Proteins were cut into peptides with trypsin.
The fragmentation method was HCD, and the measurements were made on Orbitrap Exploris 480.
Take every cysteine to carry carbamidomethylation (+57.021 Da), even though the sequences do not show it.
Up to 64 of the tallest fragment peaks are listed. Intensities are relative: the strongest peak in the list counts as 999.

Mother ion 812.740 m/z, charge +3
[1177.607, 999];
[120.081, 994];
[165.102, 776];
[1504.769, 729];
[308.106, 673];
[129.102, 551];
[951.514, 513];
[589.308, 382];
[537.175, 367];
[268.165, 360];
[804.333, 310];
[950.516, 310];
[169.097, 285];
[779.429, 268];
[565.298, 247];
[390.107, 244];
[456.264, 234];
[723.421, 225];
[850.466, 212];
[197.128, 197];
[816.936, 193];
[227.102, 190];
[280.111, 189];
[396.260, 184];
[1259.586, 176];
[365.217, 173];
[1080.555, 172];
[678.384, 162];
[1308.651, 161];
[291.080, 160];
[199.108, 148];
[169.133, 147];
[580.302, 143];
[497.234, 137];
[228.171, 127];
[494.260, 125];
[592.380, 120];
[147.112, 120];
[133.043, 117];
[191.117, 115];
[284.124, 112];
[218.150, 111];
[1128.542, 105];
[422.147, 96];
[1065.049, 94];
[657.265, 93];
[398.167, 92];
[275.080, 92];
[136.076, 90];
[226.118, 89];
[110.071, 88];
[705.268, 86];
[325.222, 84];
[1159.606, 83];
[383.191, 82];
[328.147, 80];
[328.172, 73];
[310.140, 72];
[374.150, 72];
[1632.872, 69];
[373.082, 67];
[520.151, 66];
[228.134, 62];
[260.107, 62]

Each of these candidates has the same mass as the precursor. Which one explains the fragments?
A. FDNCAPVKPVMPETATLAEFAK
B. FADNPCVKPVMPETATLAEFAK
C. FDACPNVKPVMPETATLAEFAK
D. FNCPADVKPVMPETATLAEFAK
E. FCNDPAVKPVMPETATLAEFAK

E fits best. Count of matched b and y ions: 22 for A, 20 for B, 20 for C, 21 for D and 25 for E.

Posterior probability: 0.99
Peak identities: 147.11 y_1, 218.15 y_2, 365.22 y_3, 494.26 y_4, 565.30 y_5, 678.38 y_6, 779.43 y_7, 850.47 y_8, 951.51 y_9, 1080.56 y_10, 1177.61 y_11, 589.31 y_11²⁺, 1308.65 y_12, 1504.77 y_14, 1632.87 y_15, 816.94 y_15²⁺, 950.52 y_18²⁺, 1065.05 y_20²⁺, 308.11 b_2, 422.15 b_3, 537.18 b_4, 705.27 b_6, 804.33 b_7, 1128.54 b_10, 1259.59 b_11, 129.10 y_1-H2O, 1159.61 y_11-H2O, 580.30 y_11-H2O²⁺, 520.15 b_4-NH3, 280.11 a_2, 169.10 int PA, 169.13 int PV-CO, 197.13 int PV, 199.11 int PE-CO, 227.10 int PE, 228.17 int VK, 268.17 int PAV, 275.08 int CN, 284.12 int DPA, 325.22 int VKP, 383.19 int DPAV, 390.11 int CND, 396.26 int PAVK, 398.17 int NDPA, 456.26 int KPVM, 592.38 int PAVKPV, 120.08 immonium F, 133.04 immonium C(cam)